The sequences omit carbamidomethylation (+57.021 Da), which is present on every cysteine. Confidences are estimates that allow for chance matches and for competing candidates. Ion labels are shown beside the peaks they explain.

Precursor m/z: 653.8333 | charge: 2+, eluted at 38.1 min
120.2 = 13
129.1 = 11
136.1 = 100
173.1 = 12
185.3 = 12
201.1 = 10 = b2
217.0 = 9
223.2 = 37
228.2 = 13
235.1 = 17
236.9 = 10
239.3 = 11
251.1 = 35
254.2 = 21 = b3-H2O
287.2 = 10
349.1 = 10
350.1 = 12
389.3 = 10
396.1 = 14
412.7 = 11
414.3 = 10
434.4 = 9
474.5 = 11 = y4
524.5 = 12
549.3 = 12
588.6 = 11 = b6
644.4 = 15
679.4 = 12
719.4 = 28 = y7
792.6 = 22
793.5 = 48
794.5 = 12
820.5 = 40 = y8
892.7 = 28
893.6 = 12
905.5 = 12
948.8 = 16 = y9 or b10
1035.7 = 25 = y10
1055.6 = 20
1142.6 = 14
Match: LSASQTSASDALR
How sure: firm, 99%
Other contenders: none
Formula: C52H91N17O22; Theoretical neutral mass: 1305.6525 Da; Precursor error: -0.3 ppm; Bond coverage: 5 of 12; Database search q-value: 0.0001; Source protein: Outer membrane protein beta-barrel domain-containing protein (DR_0972, Q9RVQ0); Residues: 66-78; Protein's organism: Deinococcus radiodurans; Precursor neutral mass: 1305.652 Da; Residues whose order the peaks leave open: L1-S2, S4-Q5, S7-S9, D10-R13

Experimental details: Proteins were digested with trypsin. Fragmented by HCD. MS2 resolution: low (0.5 m/z tolerance).